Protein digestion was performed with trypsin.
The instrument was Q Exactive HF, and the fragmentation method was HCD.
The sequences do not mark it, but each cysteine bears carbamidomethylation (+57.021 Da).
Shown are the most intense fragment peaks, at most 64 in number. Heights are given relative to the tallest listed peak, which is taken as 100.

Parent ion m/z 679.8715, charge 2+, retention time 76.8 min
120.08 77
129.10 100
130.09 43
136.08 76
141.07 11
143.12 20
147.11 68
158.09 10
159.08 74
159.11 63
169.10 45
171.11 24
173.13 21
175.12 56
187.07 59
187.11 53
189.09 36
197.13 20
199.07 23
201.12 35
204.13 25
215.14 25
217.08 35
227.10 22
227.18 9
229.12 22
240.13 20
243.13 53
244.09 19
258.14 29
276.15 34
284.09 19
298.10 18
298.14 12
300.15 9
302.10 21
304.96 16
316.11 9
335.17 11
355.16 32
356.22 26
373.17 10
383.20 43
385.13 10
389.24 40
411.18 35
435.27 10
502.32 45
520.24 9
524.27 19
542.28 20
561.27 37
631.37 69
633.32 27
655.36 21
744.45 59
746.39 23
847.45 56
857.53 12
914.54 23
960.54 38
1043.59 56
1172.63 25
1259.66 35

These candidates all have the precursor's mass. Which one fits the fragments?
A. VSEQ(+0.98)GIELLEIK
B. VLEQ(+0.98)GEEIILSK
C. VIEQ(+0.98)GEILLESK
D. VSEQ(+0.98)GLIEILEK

The answer is VSEQ(+0.98)GLIEILEK, option D. Count the b and y ions that match: 10 for A, 2 for B, 2 for C and 12 for D.

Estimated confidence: confident
Ion assignments:
129.10: y1-H2O
130.09: y1-NH3
147.11: y1
159.11: a2
169.10: b2-H2O
187.11: b2
258.14: y2-H2O
276.15: y2
298.10: internal-EQ(+0.98)G-H2O
298.14: b3-H2O
300.15: internal-Q(+0.98)GL
316.11: internal-EQ(+0.98)G
356.22: internal-LIE
389.24: y3
502.32: y4
631.37: y5
744.45: y6
857.53: y7
914.54: y8
1043.59: y9
1172.63: y10
1259.66: y11